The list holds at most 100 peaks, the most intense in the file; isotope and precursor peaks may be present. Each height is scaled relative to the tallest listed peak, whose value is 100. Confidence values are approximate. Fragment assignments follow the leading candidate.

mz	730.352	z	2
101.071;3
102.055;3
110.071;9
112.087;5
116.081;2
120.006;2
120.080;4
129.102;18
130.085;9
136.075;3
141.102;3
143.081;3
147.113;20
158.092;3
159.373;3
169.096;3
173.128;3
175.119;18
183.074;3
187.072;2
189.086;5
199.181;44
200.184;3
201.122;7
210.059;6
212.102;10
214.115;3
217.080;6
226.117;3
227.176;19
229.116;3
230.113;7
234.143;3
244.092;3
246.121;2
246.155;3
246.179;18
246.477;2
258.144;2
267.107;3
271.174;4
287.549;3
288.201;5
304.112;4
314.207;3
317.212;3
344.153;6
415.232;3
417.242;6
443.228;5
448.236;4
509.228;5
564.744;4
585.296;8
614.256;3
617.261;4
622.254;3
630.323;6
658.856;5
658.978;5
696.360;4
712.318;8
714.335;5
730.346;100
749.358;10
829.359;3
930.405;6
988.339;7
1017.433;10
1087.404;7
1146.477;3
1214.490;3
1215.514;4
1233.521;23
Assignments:
  147.113 y1+
  246.179 y2+
  448.236 y4+
  585.296 y5+
  714.335 y6+
  829.359 y7+
  930.405 y8+
  1017.433 y9+
  509.228 y9++
  1146.477 y10+
  1233.521 y11+
  617.261 y11++
  227.176 b2+
  314.207 b3+
  1214.490 b11+
  129.102 y1-H2O+
  130.085 y1-NH3+
  564.744 y10-H2O++
  1215.514 y11-H2O+
  199.181 a2+
  730.346 parent++
  173.128 int LS-CO
  189.086 int ST
  201.122 int LS
  217.080 int SE
  267.107 int EH
  304.112 int SES
  102.055 immonium E
  110.071 immonium H
  200.184 a2+ M+1
Putative IDs:
1. ILSESTDEHSDVK (confidence 99%)
Monoisotopic mass: 1458.6838 Da
Explained intensity: 65%
Bonds covered: 10 of 12
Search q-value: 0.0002
Taxon: Caenorhabditis elegans
Observed mass: 1458.689 Da
Residues the ladder does not order: S10-D11

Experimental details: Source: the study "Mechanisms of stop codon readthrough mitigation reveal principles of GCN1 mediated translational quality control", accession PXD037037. Species listed for the study: Caenorhabditis elegans and Homo sapiens. The proteins were cleaved with trypsin. MS2 spectra: HCD, acquired on Q Exactive HF.